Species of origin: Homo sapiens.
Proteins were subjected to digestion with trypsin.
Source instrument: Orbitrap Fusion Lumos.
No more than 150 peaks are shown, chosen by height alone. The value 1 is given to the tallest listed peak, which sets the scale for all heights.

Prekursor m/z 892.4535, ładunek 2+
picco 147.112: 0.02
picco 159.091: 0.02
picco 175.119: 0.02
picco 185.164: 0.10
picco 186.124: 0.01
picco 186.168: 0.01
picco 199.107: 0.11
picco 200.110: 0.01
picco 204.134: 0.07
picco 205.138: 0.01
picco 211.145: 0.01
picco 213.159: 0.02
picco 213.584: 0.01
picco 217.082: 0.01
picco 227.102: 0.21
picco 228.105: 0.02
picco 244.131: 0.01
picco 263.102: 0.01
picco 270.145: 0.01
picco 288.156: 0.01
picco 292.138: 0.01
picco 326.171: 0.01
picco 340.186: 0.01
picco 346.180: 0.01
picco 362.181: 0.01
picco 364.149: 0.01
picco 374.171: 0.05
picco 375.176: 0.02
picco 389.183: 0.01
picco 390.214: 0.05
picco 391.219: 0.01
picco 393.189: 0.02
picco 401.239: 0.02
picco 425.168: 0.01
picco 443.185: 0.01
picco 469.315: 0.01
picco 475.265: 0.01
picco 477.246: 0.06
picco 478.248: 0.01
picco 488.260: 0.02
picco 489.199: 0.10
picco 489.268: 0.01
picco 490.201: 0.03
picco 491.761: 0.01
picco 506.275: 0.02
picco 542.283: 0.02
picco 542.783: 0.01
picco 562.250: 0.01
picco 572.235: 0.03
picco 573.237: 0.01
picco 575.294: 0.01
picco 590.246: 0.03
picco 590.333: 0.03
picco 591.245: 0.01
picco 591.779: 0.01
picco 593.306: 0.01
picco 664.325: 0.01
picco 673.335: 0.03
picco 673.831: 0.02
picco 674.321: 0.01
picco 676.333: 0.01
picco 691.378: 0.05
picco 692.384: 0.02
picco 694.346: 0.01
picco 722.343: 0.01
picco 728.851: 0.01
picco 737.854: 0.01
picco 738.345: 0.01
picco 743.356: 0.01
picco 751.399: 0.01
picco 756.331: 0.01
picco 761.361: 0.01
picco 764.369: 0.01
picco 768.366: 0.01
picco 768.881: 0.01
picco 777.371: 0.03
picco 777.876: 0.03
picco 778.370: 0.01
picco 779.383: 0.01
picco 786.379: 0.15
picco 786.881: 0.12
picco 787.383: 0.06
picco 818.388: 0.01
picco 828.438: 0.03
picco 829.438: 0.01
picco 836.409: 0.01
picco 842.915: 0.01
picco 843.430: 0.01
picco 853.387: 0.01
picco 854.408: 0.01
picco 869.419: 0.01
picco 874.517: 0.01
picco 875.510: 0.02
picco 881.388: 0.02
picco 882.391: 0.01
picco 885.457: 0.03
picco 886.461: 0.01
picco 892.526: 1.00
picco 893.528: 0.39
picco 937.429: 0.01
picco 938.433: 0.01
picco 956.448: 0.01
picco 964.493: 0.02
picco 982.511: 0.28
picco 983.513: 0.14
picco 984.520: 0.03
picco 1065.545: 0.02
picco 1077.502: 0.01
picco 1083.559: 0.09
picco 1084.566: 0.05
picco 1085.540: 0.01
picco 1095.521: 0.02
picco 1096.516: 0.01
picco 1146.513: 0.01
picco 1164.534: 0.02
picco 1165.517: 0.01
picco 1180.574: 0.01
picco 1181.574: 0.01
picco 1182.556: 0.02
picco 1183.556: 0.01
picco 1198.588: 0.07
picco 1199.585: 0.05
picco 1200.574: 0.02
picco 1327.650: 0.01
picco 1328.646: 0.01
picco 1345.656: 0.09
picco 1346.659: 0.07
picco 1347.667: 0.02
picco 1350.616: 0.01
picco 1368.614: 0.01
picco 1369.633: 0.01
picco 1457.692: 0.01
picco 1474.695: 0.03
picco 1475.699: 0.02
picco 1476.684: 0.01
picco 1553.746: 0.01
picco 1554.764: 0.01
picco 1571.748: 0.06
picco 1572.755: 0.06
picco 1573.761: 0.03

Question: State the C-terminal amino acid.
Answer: Lysine (K)

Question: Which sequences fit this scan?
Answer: VLPEFDTPGHTLSWGK (prob. 0.99)

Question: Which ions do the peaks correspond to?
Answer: 147.112 (y1), 159.091 (Imm-W), 185.164 (a2), 186.124 (y2-18), 186.168 (a2 M+1), 199.107 (internal TP), 200.110 (internal TP M+1), 204.134 (y2), 205.138 (y2 M+1), 211.145 (internal LP), 213.159 (b2), 217.082 (internal DT), 227.102 (internal PE), 228.105 (internal PE M+1), 263.102 (internal FD), 292.138 (internal PGH), 340.186 (internal LPE), 364.149 (internal FDT), 374.171 (internal PEF), 375.176 (internal PEF M+1), 390.214 (y3), 391.219 (y3 M+1), 393.189 (internal TPGH), 477.246 (y4), 478.248 (y4 M+1), 489.199 (internal PEFD), 490.201 (internal PEFD M+1), 491.761 (y9^2), 506.275 (internal PGHTL), 542.283 (y10^2), 542.783 (y10^2 M+1), 590.246 (internal PEFDT), 590.333 (y5), 591.245 (internal PEFDT M+1), 593.306 (internal PGHTLS), 664.325 (y12-18^2), 673.335 (y12^2), 673.831 (y12^2 M+1), 691.378 (y6), 692.384 (y6 M+1), 728.851 (y13-18^2), 737.854 (y13^2), 777.371 (y14-18^2), 777.876 (y14-18^2 M+1), 786.379 (y14^2), 786.881 (y14^2 M+1), 787.383 (y14^2 M+2), 828.438 (y7), 829.438 (y7 M+1), 842.915 (y15^2), 885.457 (y8), 886.461 (y8 M+1), 964.493 (y9-18), 982.511 (y9), 983.513 (y9 M+1), 984.520 (y9 M+2), 1065.545 (y10-18), 1083.559 (y10), 1084.566 (y10 M+1), 1180.574 (y11-18), 1181.574 (y11-18 M+1), 1198.588 (y11), 1199.585 (y11 M+1), 1327.650 (y12-18), 1328.646 (y12-18 M+1), 1345.656 (y12), 1346.659 (y12 M+1), 1347.667 (y12 M+2), 1474.695 (y13), 1475.699 (y13 M+1), 1553.746 (y14-18), 1571.748 (y14), 1572.755 (y14 M+1), 1573.761 (y14 M+2)

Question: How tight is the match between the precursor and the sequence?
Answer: Error -0.9 ppm vs. calculated m/z 892.4543.